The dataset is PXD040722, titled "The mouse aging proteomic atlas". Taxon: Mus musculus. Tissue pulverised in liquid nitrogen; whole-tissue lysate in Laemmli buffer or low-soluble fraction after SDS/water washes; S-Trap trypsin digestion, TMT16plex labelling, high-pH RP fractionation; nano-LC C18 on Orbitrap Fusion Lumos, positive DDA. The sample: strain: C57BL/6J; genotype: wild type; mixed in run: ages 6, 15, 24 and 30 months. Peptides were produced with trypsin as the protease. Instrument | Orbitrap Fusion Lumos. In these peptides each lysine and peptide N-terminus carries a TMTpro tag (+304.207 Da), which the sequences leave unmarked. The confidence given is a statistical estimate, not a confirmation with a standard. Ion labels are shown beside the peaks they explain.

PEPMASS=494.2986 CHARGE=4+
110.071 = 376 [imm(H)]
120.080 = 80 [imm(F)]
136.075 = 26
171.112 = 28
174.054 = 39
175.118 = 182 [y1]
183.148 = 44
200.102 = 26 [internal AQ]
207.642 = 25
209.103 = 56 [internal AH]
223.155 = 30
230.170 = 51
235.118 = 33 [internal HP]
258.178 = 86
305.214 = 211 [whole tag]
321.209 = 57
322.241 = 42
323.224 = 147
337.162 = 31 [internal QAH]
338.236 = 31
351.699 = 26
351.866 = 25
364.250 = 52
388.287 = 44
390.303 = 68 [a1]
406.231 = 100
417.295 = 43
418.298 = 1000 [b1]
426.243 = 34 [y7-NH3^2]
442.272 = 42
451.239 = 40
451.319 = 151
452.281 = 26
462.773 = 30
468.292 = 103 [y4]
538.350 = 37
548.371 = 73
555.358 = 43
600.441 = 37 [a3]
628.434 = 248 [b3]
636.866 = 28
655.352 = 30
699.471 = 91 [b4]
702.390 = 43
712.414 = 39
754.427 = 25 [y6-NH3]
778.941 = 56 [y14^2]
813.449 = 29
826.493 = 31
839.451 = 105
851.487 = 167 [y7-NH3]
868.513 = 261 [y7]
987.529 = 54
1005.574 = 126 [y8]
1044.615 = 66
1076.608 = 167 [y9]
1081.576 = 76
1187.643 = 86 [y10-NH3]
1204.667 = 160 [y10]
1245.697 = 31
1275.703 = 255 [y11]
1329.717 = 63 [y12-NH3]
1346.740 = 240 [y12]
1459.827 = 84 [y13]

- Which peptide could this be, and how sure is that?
  1. LPLAAQAHPFRPPVR | 99%

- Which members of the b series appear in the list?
  b1, b3 and b4.